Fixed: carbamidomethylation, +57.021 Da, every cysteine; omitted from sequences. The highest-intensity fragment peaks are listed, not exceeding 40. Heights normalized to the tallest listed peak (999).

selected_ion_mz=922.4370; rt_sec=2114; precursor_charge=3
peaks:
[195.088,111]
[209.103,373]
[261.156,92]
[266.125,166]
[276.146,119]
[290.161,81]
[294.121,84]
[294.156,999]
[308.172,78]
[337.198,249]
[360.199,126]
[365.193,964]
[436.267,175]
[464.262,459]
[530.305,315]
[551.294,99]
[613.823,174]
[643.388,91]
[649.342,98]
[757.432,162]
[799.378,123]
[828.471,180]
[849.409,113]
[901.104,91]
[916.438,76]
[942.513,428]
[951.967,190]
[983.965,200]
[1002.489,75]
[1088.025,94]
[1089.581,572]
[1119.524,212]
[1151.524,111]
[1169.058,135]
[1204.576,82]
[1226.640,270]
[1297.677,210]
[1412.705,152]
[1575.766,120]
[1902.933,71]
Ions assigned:
| m/z | ion |
|---|---|
| 360.199 | y3 |
| 530.305 | y5 |
| 643.388 | y6 |
| 757.432 | y7 |
| 828.471 | y8 |
| 942.513 | y9 |
| 1089.581 | y10 |
| 1226.640 | y11 |
| 613.823 | y11(2+) |
| 1297.677 | y12 |
| 649.342 | y12(2+) |
| 1412.705 | y13 |
| 1575.766 | y14 |
| 983.965 | y17(2+) |
| 1151.524 | y20(2+) |
| 294.156 | b3 |
| 365.193 | b4 |
| 464.262 | b5 |
| 551.294 | b6 |
| 799.378 | b8 |
| 1902.933 | y17-CH4SO |
| 951.967 | y17-CH4SO(2+) |
| 1119.524 | y20-CH4SO(2+) |
| 337.198 | a4 |
| 436.267 | a5 |
| 901.104 | parent-CH4SO(3+) |
| 916.438 | parent-H2O(3+) |
| 195.088 | internal GH |
| 209.103 | internal HA |
| 266.125 | internal GHA |
| 308.172 | internal HAV |
First choice: VGHAVSM[+15.9949]TPFM[+15.9949]YDAHFNANIGLANR
Confidence: firm
Modifications: oxidation on M7 and oxidation on M11
Molecular formula: C121H181N35O36S2
Monoisotopic mass: 2764.2850 Da
Mass error: +1.5 ppm
Intensity explained: 90%
Cleavages seen: 16 of 24
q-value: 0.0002
Protein's organism: Methanothermobacter thermautotrophicus

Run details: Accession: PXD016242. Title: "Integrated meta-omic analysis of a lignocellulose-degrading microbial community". Experimental condition: organism: SEM1b microbial consortium (Ruminiclostridium thermocellum, Coprothermobacter proteolyticus, Methanothermobacter thermautotrophicus and others); material: cells from culture; medium: spruce cellulose medium; time: 23 h. Digested with trypsin. Run on Q Exactive, fragmented with HCD.